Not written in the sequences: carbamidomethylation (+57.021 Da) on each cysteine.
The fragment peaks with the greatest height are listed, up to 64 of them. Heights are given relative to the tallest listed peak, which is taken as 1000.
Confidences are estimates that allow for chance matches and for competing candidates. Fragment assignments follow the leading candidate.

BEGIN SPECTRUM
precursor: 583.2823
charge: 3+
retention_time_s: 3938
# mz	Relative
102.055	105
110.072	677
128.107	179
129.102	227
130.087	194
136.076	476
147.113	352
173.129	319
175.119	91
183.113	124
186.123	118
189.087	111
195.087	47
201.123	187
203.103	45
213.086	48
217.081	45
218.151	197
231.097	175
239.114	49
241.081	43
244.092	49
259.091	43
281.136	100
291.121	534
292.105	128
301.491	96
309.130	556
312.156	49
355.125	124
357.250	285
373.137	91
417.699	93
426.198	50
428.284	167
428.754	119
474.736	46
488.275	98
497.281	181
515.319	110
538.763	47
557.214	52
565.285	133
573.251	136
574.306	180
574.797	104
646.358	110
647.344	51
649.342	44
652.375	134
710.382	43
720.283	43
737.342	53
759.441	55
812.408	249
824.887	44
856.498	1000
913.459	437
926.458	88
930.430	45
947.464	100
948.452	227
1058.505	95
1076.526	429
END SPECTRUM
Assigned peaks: 102.06 [imm E] | 110.07 [imm H] | 129.10 [y1-H2O] | 130.09 [y1-NH3] | 136.08 [imm Y] | 147.11 [y1] | 173.13 [a2] | 183.11 [b2-H2O] | 201.12 [b2] | 312.16 [b3-H2O] | 355.13 [internal-EEN-H2O] | 357.25 [y3] | 373.14 [internal-EEN] | 538.76 [y9²⁺] | 573.25 [b5] | 652.38 [y6] | 812.41 [y7] | 824.89 [y14²⁺] | 913.46 [y8] | 1058.51 [y9-H2O] | 1076.53 [y9]
Assignment: VTEENVYTCTGHPLK, 0.99
PTMs: only the fixed ones
Monoisotopic mass: 1746.8247 Da
Intensity explained: 45%
Backbone bonds with an ion: 9 of 14
Protein's organism: Gallus gallus
Residues the ladder does not order: E3-N5, T10-H12, P13-L14

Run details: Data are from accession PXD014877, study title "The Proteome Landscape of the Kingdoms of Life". Experimental condition: organism: Gallus gallus; fraction: high-pH fraction 7. Proteins were cut into peptides with trypsin. MS instrument: Q Exactive | fragmentation: HCD.